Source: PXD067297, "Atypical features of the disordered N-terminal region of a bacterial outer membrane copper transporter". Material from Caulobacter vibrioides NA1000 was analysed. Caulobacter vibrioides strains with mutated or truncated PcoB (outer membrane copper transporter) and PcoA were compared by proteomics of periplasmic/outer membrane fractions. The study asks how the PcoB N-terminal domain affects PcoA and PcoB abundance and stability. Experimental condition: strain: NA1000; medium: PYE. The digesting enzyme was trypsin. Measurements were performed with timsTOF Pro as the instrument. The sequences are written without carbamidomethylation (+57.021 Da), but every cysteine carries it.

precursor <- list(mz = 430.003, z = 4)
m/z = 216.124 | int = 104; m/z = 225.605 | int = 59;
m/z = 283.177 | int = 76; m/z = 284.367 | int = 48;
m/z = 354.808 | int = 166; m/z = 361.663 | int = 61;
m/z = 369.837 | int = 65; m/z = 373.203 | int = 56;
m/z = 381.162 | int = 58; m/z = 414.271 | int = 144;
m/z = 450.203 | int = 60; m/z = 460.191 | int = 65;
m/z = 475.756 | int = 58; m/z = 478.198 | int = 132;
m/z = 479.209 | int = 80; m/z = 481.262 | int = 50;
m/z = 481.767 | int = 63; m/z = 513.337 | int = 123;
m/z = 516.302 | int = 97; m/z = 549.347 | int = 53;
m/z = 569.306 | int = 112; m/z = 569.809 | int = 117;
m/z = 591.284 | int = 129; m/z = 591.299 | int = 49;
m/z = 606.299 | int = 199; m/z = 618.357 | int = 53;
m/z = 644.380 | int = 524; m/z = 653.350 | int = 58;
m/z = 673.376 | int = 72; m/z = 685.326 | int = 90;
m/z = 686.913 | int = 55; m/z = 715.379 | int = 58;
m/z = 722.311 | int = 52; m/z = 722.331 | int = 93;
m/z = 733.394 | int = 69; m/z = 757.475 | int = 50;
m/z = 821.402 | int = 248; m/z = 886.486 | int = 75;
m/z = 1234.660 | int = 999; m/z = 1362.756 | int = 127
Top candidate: AVALKPGADHIMVIGPK (prob. 0.99)
Theoretical neutral mass: 1715.9756 Da | Intensity explained: 53% | From protein: Copper(I)-binding protein (CCNA_03617, A0A0H3CFF5) | Position in protein: 95-111 | Precursor neutral mass: 1715.983 Da | Residues whose order the peaks leave open: A1-V2, A3-L4, G7-I11, I14-K17
Assigned peaks:
* 283.177 = y3-H2O
* 414.271 = y4
* 481.262 = internal HIMV
* 513.337 = y5
* 516.302 = y15+++
* 569.306 = y11++
* 569.809 = y11++ isotope
* 591.284 = internal PGADHI
* 644.380 = y6
* 673.376 = y13-NH3++
* 1234.660 = y12
* 1362.756 = y13